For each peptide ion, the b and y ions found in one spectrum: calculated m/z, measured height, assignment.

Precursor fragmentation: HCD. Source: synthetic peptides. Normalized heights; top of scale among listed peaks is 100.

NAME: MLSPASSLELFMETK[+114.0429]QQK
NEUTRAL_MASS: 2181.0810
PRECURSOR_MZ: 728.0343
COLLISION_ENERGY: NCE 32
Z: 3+
[147.113, 54%] = y1
[245.132, 99%] = b2
[332.164, 80%] = b3
[403.230, 29%] = y3
[438.233, 15%] = y6++
[503.753, 11%] = y7++
[577.287, 13%] = y8++
[645.368, 39%] = y4
[674.318, 14%] = b7
[746.416, 63%] = y5
[875.458, 99%] = y6
[877.443, 26%] = y14++
[916.444, 16%] = b9
[925.969, 43%] = y15++
[969.485, 35%] = y16++
[1006.499, 98%] = y7
[1153.567, 100%] = y8
[1266.651, 57%] = y9
[1395.694, 35%] = y10
[1508.778, 17%] = y11
[1595.810, 18%] = y12
[1682.842, 16%] = y13
$$$$

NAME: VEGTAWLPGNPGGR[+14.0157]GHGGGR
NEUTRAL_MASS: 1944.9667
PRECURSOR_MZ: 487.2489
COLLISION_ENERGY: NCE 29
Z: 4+
[229.118, 4%] = b2
[307.830, 5%] = y10+++
[397.203, 32%] = y13+++
[412.715, 3%] = y9++
[434.897, 2%] = y14+++
[458.225, 2%] = b5
[461.242, 29%] = y10++
[518.263, 7%] = y11++
[540.264, 2%] = y6
[546.774, 19%] = y12++
[595.300, 100%] = y13++
[616.307, 3%] = y19+++
[644.304, 6%] = b6
[651.842, 8%] = y14++
[744.882, 3%] = y15++
[757.388, 2%] = b7
$$$$

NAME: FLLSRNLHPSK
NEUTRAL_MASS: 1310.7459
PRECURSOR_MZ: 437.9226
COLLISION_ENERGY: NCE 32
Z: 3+
[147.113, 17%] = y1
[234.145, 25%] = y2
[261.160, 14%] = b2
[331.198, 100%] = y3
[426.246, 2%] = y7++
[468.257, 3%] = y4
[469.762, 13%] = y8++
[491.285, 1%] = b8++
[526.304, 93%] = y9++
[582.846, 46%] = y10++
[695.383, 2%] = y6
[731.420, 5%] = b6
[844.504, 7%] = b7
[938.517, 2%] = y8
[981.563, 3%] = b8
$$$$

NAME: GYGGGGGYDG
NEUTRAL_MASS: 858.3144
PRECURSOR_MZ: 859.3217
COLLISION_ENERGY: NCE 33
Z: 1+
[191.066, 63%] = y2
[221.092, 53%] = b2
[278.114, 53%] = b3
[335.135, 61%] = b4
[354.130, 41%] = y3
[392.156, 56%] = b5
[449.178, 100%] = b6
[468.173, 29%] = y5
[506.199, 46%] = b7
[525.194, 32%] = y6
[582.215, 29%] = y7
[639.237, 56%] = y8
[784.290, 25%] = b9
$$$$

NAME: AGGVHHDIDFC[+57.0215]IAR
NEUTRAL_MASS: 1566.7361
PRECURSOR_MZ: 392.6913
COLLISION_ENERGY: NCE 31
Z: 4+
[129.066, 6%] = b2
[175.119, 51%] = y1
[180.124, 1%] = y3++
[186.087, 3%] = b3
[246.156, 100%] = y2
[260.139, 3%] = y4++
[285.156, 2%] = b4
[301.475, 2%] = b9+++
[337.654, 16%] = b7++
[359.240, 98%] = y3
[394.196, 7%] = b8++
[422.215, 10%] = b5
[451.709, 81%] = b9++
[519.271, 26%] = y4
[525.244, 9%] = b10++
[559.274, 7%] = b6
[666.339, 4%] = y5
[674.300, 23%] = b7
[781.366, 3%] = y6
[787.385, 7%] = b8
[902.411, 40%] = b9
[1049.480, 4%] = b10
$$$$

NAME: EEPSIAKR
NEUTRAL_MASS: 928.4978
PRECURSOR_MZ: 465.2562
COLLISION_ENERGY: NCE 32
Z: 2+
[175.119, 12%] = y1
[259.092, 10%] = b2
[287.687, 4%] = y5++
[303.214, 4%] = y2
[336.214, 100%] = y6++
[374.251, 23%] = y3
[487.335, 19%] = y4
[574.367, 43%] = y5
[671.420, 87%] = y6
$$$$

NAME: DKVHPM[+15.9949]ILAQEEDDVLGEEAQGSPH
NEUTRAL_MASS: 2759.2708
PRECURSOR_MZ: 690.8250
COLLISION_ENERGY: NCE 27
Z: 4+
[156.077, 35%] = y1
[244.129, 3%] = b2
[253.130, 35%] = y2
[298.643, 3%] = y6++
[340.162, 10%] = y3
[343.198, 3%] = b3
[397.183, 33%] = y4
[469.903, 5%] = b12+++
[475.760, 5%] = b8++
[480.257, 9%] = b4
[511.279, 9%] = b9++
[512.738, 16%] = y10++
[525.242, 16%] = y5
[562.273, 3%] = y11++
[575.308, 18%] = b10++
[577.309, 42%] = b5
[579.610, 5%] = b15+++
[596.279, 29%] = y6
[636.312, 7%] = b17+++
[639.829, 26%] = b11++
[704.350, 10%] = b12++
[725.321, 19%] = y7
[761.864, 6%] = b13++
[819.377, 100%] = b14++
[837.429, 5%] = b7
[854.364, 10%] = y8
[868.912, 56%] = b15++
[911.385, 65%] = y9
[925.454, 17%] = b16++
[950.513, 5%] = b8
[953.964, 9%] = b17++
[1018.486, 13%] = b18++
[1018.974, 11%] = y19++
[1024.469, 22%] = y10
[1083.007, 8%] = b19++
$$$$